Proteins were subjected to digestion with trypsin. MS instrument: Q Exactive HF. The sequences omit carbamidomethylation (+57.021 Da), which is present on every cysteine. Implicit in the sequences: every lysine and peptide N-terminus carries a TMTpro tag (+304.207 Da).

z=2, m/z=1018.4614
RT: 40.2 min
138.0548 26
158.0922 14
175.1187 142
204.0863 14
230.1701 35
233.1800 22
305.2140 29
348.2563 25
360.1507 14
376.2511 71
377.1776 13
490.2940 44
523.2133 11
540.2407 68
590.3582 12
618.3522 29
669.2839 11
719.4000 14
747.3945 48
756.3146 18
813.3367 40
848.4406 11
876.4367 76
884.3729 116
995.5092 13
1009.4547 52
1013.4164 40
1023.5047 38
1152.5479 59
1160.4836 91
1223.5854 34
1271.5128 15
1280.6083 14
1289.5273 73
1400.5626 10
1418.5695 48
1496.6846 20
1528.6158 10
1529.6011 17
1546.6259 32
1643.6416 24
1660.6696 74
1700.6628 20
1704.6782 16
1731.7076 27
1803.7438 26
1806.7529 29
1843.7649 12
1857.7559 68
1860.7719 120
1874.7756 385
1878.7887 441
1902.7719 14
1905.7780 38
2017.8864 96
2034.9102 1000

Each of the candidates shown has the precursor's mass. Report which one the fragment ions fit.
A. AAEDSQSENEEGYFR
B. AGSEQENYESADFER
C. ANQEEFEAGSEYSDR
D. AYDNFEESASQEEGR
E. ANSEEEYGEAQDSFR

C: ANQEEFEAGSEYSDR.

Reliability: secure, 99%
Identified fragments: {"y1": 175.1187, "y8": 884.3729, "y10": 1160.4836, "b5": 876.4367, "y14": 1660.6696, "y11": 1289.5273, "b1": 376.2511, "y4": 540.2407, "b7": 1152.5479, "prec-H2O++": 1009.4547, "b4": 747.3945, "y12": 1418.5695, "b2": 490.2940, "y7": 813.3367, "y9": 1013.4164, "b6": 1023.5047, "b8": 1223.5854, "y13": 1546.6259, "tag ion": 305.2140, "b3": 618.3522, "a1": 348.2563, "y14-NH3": 1643.6416, "b11": 1496.6846, "y6": 756.3146, "y13-NH3": 1529.6011, "y11-H2O": 1271.5128, "a4": 719.4000, "y3-NH3": 360.1507, "y1-NH3": 158.0922, "b9": 1280.6083, "y3": 377.1776, "a6": 995.5092, "a3": 590.3582, "y5": 669.2839, "y4-NH3": 523.2133, "a5": 848.4406, "y13-H2O": 1528.6158, "y12-H2O": 1400.5626}